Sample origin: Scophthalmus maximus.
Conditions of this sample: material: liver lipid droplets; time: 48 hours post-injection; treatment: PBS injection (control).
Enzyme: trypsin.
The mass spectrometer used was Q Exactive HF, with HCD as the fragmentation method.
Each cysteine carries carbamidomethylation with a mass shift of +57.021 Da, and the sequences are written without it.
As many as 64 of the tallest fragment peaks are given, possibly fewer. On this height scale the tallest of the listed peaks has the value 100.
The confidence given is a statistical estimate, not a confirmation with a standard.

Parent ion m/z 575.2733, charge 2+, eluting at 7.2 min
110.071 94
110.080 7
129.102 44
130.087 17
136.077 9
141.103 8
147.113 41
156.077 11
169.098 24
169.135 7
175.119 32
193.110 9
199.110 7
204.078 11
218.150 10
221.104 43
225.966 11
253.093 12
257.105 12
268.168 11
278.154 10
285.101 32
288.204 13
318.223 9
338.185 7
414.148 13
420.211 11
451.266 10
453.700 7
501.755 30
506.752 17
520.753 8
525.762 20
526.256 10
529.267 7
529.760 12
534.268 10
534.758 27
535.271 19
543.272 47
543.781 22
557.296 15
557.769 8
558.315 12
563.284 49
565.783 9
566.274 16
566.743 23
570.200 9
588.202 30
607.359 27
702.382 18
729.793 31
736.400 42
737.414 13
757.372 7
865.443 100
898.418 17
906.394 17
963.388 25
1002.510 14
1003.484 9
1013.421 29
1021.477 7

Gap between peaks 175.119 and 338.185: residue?
That is a gap of 163.066, so it matches tyrosine (Y) (residue mass 163.063).

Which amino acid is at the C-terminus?
The residue is arginine (R).

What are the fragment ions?
110.071 [imm. H]; 136.077 [imm. Y]; 175.119 [y1]; 221.104 [b2-CH4SO]; 257.105 [a2]; 285.101 [b2]; 338.185 [y2]; 414.148 [b3]; 451.266 [y3]; 501.755 [y8 2+]; 543.272 [p-CH4SO 2+]; 566.274 [p-H2O 2+]; 607.359 [y5]; 736.400 [y6]; 865.443 [y7]; 1002.510 [y8]

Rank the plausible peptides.
- M(+15.99)HEEGVIYR (confident)

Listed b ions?
b2 and b3.